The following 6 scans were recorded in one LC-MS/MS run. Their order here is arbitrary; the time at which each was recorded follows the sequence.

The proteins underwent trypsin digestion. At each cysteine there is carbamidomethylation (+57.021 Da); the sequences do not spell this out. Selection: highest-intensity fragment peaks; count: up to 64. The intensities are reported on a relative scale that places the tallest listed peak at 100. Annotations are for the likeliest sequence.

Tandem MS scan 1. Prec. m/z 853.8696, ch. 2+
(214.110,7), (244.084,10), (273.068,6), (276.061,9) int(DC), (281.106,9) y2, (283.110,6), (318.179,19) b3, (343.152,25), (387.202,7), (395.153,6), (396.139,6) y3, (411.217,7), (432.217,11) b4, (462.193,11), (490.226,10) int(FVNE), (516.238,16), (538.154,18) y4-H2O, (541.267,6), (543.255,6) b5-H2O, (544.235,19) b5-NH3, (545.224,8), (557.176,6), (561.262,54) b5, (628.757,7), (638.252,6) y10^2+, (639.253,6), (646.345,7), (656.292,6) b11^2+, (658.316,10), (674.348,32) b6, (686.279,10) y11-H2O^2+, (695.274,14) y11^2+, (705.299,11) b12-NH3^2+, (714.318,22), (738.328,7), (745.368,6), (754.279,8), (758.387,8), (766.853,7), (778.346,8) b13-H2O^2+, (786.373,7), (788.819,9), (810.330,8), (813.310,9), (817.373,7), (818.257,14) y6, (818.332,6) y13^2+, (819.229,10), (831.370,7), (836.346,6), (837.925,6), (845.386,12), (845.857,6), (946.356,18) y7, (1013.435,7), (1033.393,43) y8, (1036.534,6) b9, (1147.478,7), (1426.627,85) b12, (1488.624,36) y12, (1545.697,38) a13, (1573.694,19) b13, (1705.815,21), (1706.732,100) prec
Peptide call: AFVNEISKFDCDFD
Conf.: 99%
RT: 65.0 min

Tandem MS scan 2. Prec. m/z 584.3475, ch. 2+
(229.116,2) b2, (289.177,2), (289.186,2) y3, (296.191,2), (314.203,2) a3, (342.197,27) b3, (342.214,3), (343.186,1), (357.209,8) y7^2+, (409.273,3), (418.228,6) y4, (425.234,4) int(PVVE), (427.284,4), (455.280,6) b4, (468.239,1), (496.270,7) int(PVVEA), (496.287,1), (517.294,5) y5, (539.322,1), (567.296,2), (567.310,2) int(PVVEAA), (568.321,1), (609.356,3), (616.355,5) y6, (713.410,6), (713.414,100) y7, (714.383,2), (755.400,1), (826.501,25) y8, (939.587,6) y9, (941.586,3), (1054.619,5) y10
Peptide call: IDIIPVVEAAK
Conf.: 99%
RT: 59.6 min

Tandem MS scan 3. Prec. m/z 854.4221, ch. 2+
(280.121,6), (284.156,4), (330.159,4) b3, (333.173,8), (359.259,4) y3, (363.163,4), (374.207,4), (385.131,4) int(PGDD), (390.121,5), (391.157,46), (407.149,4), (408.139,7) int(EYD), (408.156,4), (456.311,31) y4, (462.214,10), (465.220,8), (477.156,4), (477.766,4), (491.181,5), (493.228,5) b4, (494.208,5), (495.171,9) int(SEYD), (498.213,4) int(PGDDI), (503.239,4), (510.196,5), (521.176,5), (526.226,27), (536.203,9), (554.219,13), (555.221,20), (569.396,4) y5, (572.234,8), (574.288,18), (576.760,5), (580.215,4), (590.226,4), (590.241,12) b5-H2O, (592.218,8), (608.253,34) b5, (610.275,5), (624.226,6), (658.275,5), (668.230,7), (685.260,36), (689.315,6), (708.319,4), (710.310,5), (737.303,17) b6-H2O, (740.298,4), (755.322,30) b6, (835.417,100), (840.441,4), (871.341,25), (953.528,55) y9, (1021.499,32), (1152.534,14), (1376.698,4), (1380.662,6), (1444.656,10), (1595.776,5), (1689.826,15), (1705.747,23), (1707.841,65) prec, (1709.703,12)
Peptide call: LSEYDFPGDDIPVIK
Conf.: 99%
RT: 67.6 min

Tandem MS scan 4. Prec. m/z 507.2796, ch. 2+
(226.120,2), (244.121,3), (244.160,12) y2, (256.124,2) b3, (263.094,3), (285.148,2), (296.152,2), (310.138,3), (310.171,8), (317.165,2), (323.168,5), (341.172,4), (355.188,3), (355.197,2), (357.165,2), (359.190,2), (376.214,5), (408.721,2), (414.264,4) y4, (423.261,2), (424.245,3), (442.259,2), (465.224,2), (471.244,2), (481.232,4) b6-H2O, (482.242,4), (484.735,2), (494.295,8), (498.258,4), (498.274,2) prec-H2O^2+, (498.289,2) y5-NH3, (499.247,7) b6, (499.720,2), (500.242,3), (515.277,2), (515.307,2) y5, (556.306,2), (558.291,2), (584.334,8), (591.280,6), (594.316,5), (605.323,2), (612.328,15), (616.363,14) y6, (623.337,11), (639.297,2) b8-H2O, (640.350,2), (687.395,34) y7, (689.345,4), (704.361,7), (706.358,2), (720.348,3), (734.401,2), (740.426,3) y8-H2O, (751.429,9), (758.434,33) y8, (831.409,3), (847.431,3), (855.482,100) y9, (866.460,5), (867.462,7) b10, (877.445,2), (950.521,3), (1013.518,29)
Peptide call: SAPAATTGIPK
Conf.: 99%
RT: 11.0 min

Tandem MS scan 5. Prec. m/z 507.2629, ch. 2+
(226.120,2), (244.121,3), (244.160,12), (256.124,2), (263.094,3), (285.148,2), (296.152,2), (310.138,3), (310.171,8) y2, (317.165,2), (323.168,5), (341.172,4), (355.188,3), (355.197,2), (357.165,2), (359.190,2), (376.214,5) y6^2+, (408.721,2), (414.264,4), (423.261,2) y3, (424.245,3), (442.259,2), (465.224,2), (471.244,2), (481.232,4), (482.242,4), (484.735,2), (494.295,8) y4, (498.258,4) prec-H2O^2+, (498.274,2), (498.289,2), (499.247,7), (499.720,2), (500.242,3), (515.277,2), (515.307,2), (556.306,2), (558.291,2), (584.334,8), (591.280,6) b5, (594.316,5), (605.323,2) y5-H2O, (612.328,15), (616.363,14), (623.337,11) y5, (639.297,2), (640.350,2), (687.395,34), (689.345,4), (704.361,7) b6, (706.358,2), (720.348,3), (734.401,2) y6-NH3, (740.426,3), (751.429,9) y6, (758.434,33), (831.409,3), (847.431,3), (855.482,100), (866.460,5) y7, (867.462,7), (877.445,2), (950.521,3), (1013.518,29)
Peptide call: FDKEALYK
Conf.: 99%
RT: 11.0 min

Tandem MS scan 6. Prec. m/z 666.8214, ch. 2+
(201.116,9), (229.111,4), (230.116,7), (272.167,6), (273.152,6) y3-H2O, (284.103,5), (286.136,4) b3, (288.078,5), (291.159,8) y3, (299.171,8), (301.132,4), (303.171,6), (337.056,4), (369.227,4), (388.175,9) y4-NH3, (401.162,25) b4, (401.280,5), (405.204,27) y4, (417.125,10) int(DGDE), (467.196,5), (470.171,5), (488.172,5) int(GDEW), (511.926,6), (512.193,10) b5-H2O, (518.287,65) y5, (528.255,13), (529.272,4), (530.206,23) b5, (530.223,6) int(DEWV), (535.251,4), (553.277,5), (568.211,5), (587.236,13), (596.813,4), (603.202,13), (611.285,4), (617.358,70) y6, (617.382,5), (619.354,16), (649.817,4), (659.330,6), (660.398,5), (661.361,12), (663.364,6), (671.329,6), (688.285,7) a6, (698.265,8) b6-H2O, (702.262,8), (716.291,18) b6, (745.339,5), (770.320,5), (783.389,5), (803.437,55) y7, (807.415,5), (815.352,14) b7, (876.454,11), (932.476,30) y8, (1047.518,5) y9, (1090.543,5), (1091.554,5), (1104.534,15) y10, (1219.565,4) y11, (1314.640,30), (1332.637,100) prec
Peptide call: LDGDEWVLNGSK
Conf.: 99%
RT: 40.9 min